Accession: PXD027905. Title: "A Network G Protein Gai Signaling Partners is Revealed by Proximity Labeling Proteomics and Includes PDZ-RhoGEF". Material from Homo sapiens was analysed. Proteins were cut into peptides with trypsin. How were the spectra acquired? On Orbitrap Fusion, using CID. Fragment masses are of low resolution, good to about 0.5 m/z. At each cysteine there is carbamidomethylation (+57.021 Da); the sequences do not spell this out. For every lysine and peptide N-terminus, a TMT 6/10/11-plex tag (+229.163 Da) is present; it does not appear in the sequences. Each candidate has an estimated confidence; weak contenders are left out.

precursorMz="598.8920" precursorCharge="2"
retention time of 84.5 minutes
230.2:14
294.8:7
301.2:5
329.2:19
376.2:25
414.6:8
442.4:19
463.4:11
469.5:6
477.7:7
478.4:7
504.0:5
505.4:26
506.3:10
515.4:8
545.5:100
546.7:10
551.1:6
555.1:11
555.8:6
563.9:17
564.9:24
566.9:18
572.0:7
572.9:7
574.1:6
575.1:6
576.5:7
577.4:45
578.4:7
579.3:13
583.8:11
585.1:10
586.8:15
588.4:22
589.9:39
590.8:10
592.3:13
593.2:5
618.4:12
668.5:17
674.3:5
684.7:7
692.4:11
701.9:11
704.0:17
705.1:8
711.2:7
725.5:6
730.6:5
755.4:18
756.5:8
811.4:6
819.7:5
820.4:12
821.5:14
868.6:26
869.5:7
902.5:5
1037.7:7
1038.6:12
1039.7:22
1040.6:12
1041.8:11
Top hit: VIANPPK
Probability correct: 85%
Modified residues: only the fixed ones
Molecular formula: C50[13C]8H99N11[15N]2O13
Theoretical neutral mass: 1195.7694 Da
Matched intensity: 21%
Taxon: Homo sapiens
Peak labels: {"589.9": "precursor-H2O++", "868.6": "y6+", "376.2": "y1+", "329.2": "b1+", "442.4": "b2+", "755.4": "y5+", "821.5": "b6+", "756.5": "y5+ isotope", "869.5": "y6+ isotope", "301.2": "a1+"}